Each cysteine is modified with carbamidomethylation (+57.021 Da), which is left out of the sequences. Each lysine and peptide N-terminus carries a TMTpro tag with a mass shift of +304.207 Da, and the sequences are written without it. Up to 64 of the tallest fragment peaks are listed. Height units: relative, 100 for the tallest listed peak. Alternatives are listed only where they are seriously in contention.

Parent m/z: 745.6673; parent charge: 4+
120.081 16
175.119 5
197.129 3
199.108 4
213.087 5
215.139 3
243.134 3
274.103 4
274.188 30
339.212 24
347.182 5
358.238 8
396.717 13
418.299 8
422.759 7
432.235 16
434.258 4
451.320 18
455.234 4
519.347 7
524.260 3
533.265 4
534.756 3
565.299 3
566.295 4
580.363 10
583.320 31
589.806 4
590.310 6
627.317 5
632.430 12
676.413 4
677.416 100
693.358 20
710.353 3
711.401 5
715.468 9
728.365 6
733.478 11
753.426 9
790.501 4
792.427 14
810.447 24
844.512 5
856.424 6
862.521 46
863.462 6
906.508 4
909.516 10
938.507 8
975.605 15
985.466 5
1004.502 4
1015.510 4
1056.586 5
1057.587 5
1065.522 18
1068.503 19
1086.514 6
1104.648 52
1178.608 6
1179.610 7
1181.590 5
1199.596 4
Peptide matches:
  ITLTEIEPPLM[+15.9949]TATQETIPEK (confidence 99%)
Modifications: oxidation on M11; Chemical formula: C120[13C]14H225N25[15N]4O43S; Cleavages seen: 12 of 20; Protein match: Reticulon-1 (Rtn1, Q8K0T0); Position in protein: 283-303; Observed mass: 2978.640 Da; Residues whose order the peaks leave open: P8-M11, T12-T17
Fragment assignments: {"internal-TL-H2O": 197.129, "internal-TL": 215.139, "internal-EI": 243.134, "y3++": 339.212, "b1": 418.299, "y1": 451.320, "internal-PPLM[+15.9949]": 455.234, "b2": 519.347, "y2": 580.363, "internal-PPLM[+15.9949]TA": 627.317, "b3": 632.430, "y3": 677.416, "y10++": 711.401, "b4-H2O": 715.468, "b4": 733.478, "y4": 790.501, "b5-H2O": 844.512, "b5": 862.521, "y14-CH4SO++": 906.508, "y14++": 938.507, "b6": 975.605, "b7": 1104.648}
Looks chimeric with: EMQVASDLFVGGIPPDVR, charge 3, m/z 745.40; its peaks: y1 175.119, y2 274.188, b2 565.299, y5 583.320, b3 693.358, y7 753.426, b4 792.427, y8 810.447, b5 863.462, y9 909.516, y10 1056.586, b7 1065.522, b8 1178.608

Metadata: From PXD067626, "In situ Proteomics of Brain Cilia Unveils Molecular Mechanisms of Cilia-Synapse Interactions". The sample derives from Mus musculus. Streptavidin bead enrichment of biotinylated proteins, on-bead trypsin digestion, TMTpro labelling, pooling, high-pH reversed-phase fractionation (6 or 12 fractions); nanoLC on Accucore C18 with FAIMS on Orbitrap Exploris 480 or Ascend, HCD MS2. Conditions of this sample: extract: streptavidin-enriched biotinylated proteins; fraction: fraction 6. Digestion enzyme: trypsin. The data were collected using HCD fragmentation.